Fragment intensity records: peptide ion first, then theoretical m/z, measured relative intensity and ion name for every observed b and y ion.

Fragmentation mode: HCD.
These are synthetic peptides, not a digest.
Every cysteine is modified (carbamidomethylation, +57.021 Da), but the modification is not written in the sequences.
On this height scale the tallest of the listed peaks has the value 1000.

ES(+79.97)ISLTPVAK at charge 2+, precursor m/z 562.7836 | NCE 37
{715.435, 650}(y7+)  {628.403, 180}(y6+)  {515.319, 430}(y5+)
{414.271, 1000}(y4+)  {317.218, 70}(y3+)  {297.048, 50}(b2+)
{218.150, 360}(y2+)  {147.113, 110}(y1+)

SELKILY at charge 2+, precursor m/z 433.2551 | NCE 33
{778.471, 10}(y6+)  {684.429, 230}(b6+)  {649.428, 160}(y5+)
{571.345, 880}(b5+)  {536.344, 110}(y4+)  {458.261, 480}(b4+)
{408.249, 30}(y3+)  {330.166, 110}(b3+)  {325.218, 20}(y5++)
{295.165, 150}(y2+)  {217.082, 400}(b2+)  {182.081, 1000}(y1+)

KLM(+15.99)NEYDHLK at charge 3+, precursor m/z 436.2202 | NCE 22
{1047.456, 11}(b8+)  {918.432, 57}(y7+)  {910.398, 115}(b7+)
{804.389, 57}(y6+)  {795.371, 34}(b6+)  {675.346, 908}(y5+)
{632.307, 655}(b5+)  {589.779, 712}(y9++)  {580.774, 184}(b9++)
{533.237, 195}(y8++)  {524.232, 310}(b8++)  {512.283, 1000}(y4+)
{503.265, 414}(b4+)  {459.719, 80}(y7++)  {455.702, 11}(b7++)
{402.698, 69}(y6++)  {398.189, 23}(b6++)  {397.256, 287}(y3+)
{389.222, 149}(b3+)  {338.177, 391}(y5++)  {316.657, 230}(b5++)
{260.197, 195}(y2+)  {256.645, 69}(y4++)  {252.136, 23}(b4++)
{242.186, 69}(b2+)  {199.132, 172}(y3++)  {195.114, 23}(b3++)
{147.113, 172}(y1+)

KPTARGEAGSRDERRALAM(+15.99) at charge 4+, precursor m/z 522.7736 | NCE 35
{862.456, 20}(y7+)  {740.405, 20}(b7+)  {653.997, 1000}(y18+++)
{639.323, 10}(y11++)  {621.646, 110}(y17+++)  {618.001, 10}(b17+++)
{613.815, 390}(b12++)  {556.302, 10}(b11++)  {489.245, 20}(y8++)
{450.230, 60}(y12+++)  {431.732, 500}(y7++)  {409.546, 30}(b12+++)
{367.211, 20}(y6++)  {226.155, 10}(b2+)

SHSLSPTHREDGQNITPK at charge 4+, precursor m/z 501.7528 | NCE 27
{830.395, 20}(b15++)  {790.395, 50}(y14++)  {773.853, 80}(b14++)
{757.420, 30}(y7+)  {746.879, 70}(y13++)  {716.832, 50}(b13++)
{698.352, 40}(y12++)  {652.803, 30}(b12++)  {647.829, 110}(y11++)
{593.971, 110}(y16+++)  {587.615, 20}(b16+++)  {579.299, 20}(y10++)
{572.340, 80}(y5+)  {564.960, 20}(y15+++)  {527.266, 30}(y14+++)
{516.238, 80}(b14+++)  {512.246, 60}(b5+)  {502.257, 1000}(b9++)
{498.255, 80}(y13+++)  {478.224, 90}(b13+++)  {458.297, 20}(y4+)
{432.221, 10}(y11+++)  {416.530, 30}(b11+++)  {345.213, 110}(y3+)
{312.130, 10}(b3+)  {244.166, 140}(y2+)  {225.098, 150}(b2+)
{147.113, 30}(y1+)

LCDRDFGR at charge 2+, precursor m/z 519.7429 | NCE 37
{864.367, 120}(b7+)  {807.345, 60}(b6+)  {660.277, 610}(b5+)
{545.250, 100}(b4+)  {494.236, 190}(y4+)  {463.201, 120}(y7++)
{389.149, 30}(b3+)  {383.186, 110}(y6++)  {379.209, 1000}(y3+)
{325.672, 570}(y5++)  {274.122, 60}(b2+)  {232.140, 100}(y2+)
{175.119, 500}(y1+)

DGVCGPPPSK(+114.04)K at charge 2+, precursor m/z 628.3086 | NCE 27
{1109.504, 80}(b10+)  {984.493, 390}(y8+)  {824.462, 1000}(y7+)
{767.441, 910}(y6+)  {670.388, 270}(y5+)  {586.229, 80}(b6+)
{573.336, 170}(y4+)  {570.795, 130}(y10++)  {542.284, 150}(y9++)
{492.750, 680}(y8++)  {489.176, 210}(b5+)  {432.155, 190}(b4+)
{389.251, 50}(y2+)  {384.224, 170}(y6++)  {272.124, 150}(b3+)
{147.113, 60}(y1+)

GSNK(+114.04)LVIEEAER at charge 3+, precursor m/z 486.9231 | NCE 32
{958.520, 30}(y8+)  {845.436, 140}(y7+)  {826.478, 30}(b7+)
{746.368, 670}(y6+)  {713.394, 320}(b6+)  {633.284, 1000}(y5+)
{614.326, 350}(b5+)  {600.833, 20}(y9++)  {504.241, 540}(y4+)
{501.242, 160}(b4+)  {375.199, 300}(y3+)  {373.688, 30}(y6++)
{307.666, 10}(b5++)  {304.162, 70}(y2+)  {251.124, 20}(b4++)
{175.119, 220}(y1+)  {145.061, 40}(b2+)

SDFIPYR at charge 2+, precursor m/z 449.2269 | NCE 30
{810.414, 40}(y6+)  {695.388, 310}(y5+)  {548.319, 220}(y4+)
{435.235, 1000}(y3+)  {350.135, 200}(b3+)  {338.182, 20}(y2+)
{203.066, 150}(b2+)  {175.119, 150}(y1+)

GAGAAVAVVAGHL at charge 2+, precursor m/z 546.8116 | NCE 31
{964.557, 117}(y11+)  {961.521, 192}(b12+)  {907.536, 64}(y10+)
{836.499, 511}(y9+)  {765.462, 532}(y8+)  {666.393, 1000}(y7+)
{597.336, 53}(b8+)  {595.356, 362}(y6+)  {518.301, 85}(y12++)
{498.267, 96}(b7+)  {496.288, 362}(y5+)  {481.264, 85}(b12++)
{427.230, 202}(b6+)  {397.219, 383}(y4+)  {328.162, 575}(b5+)
{326.182, 298}(y3+)  {269.161, 340}(y2+)  {257.124, 415}(b4+)
{186.087, 394}(b3+)  {132.102, 383}(y1+)  {129.066, 128}(b2+)

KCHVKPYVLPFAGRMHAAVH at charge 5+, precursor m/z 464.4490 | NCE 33
{1012.540, 10}(b8+)  {949.478, 10}(y9+)  {913.471, 30}(b7+)
{653.846, 20}(y12++)  {653.355, 40}(b5+)  {597.303, 260}(y11++)
{563.315, 110}(b9++)  {548.777, 190}(y10++)  {525.260, 120}(b4+)
{506.773, 280}(b8++)  {475.243, 250}(y9++)  {457.239, 100}(b7++)
{439.724, 60}(y8++)  {436.233, 20}(y12+++)  {426.192, 50}(b3+)
{398.538, 180}(y11+++)  {397.219, 50}(y4+)  {375.708, 10}(b6++)
{327.181, 40}(b5++)  {326.182, 60}(y3+)  {317.164, 30}(y9+++)
{289.133, 40}(b2+)  {255.145, 140}(y2+)  {156.077, 1000}(y1+)

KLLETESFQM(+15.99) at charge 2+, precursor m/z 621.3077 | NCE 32
{1076.562, 130}(b9+)  {948.504, 210}(b8+)  {801.435, 260}(b7+)
{758.303, 20}(y6+)  {714.403, 140}(b6+)  {585.361, 70}(b5+)
{528.212, 40}(y4+)  {484.313, 120}(b4+)  {441.180, 70}(y3+)
{401.221, 10}(b7++)  {355.270, 130}(b3+)  {294.112, 240}(y2+)
{242.186, 40}(b2+)  {166.053, 1000}(y1+)

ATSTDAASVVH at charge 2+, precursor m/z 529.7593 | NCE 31
{903.442, 70}(b10+)  {886.427, 240}(y9+)  {799.394, 160}(y8+)
{698.347, 240}(y7+)  {583.320, 160}(y6+)  {512.283, 160}(y5+)
{441.246, 110}(y4+)  {400.201, 30}(y8++)  {354.214, 50}(y3+)
{255.145, 140}(y2+)  {173.092, 200}(b2+)  {156.077, 1000}(y1+)